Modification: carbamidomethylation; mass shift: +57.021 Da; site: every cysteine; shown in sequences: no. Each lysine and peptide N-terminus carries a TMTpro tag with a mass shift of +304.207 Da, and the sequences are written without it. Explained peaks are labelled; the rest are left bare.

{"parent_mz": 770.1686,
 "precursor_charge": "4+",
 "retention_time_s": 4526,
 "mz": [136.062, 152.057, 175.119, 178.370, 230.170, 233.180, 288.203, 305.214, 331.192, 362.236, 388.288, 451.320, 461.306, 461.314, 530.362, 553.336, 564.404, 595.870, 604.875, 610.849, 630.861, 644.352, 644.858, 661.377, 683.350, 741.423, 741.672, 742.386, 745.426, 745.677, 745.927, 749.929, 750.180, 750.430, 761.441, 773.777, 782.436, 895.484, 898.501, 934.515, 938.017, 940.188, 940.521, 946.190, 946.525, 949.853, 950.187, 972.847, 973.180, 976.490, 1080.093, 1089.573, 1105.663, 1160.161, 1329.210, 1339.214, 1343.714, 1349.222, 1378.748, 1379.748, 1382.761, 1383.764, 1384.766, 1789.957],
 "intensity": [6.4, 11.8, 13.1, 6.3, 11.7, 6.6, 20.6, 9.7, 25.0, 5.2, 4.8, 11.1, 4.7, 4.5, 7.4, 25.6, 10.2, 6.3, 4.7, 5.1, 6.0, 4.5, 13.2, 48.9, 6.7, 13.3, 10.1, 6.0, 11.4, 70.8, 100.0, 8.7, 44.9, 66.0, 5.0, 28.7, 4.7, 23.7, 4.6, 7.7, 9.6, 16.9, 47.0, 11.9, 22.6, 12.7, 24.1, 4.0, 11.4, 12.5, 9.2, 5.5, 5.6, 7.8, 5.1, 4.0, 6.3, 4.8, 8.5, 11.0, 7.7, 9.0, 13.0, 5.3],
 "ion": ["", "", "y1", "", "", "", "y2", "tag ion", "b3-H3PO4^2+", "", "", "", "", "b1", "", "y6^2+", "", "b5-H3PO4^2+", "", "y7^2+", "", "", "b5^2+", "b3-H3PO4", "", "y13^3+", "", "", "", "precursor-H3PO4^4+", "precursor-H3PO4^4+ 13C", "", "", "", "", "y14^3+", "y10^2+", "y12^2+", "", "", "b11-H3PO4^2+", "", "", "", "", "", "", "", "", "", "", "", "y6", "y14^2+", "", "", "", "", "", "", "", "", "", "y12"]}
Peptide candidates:
* RMS[+79.9663]PKPELTEDQKQEIR (99%)
Monoisotopic mass: 3076.6562 Da
Error: -3.5 ppm
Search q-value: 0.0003
From protein: Centrin-2 (Cetn2, Q9R1K9)
Location: 18-34
Residues the ladder does not order: M2-S3, P6-E7, L8-E10, Q12-E15

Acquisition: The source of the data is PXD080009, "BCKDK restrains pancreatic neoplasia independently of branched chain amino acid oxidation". The sample was sourced from Mus musculus. Recorded for this sample: material: pancreas tissue; extract: phosphopeptide enrichment (Fe-NTA). The proteins were cleaved with trypsin. Note that the data were acquired on Orbitrap Fusion Lumos with HCD fragmentation.